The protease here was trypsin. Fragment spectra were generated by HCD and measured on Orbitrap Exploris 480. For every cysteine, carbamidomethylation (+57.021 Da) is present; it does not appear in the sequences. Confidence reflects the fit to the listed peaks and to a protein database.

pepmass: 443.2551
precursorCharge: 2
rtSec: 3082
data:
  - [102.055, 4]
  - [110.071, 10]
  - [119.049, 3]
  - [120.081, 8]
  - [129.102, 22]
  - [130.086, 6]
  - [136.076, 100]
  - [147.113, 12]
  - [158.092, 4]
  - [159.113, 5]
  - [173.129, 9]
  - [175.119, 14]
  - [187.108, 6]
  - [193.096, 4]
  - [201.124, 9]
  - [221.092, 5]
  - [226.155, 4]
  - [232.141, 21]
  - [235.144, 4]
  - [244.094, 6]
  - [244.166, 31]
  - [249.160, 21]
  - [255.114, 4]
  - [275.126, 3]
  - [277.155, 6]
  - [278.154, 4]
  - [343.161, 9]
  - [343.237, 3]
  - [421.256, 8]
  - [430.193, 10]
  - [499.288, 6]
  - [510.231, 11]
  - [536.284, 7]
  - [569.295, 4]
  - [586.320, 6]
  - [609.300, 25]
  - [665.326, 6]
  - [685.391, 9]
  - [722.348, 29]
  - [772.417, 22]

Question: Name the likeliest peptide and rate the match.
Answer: ISVQDVPK (prob. 99%)

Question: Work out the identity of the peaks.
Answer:
- 129.10: y1-H2O+
- 130.09: y1-NH3+
- 147.11: y1+
- 173.13: a2+
- 201.12: b2+
- 226.16: y2-H2O+
- 244.17: y2+
- 343.16: internal VQD
- 343.24: y3+
- 430.19: internal SVQD
- 569.30: y5-NH3+
- 586.32: y5+
- 685.39: y6+
- 772.42: y7+

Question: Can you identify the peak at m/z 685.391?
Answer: The identity of the m/z 685.391 peak is y6+: the last 6 residues (VQDVPK), charge 1+.

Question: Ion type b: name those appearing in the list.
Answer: b2.

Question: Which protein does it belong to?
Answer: p50 protein (693016, Q17233), residues 34 to 41.

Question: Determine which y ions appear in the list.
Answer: y1, y2, y3, y5, y6 and y7.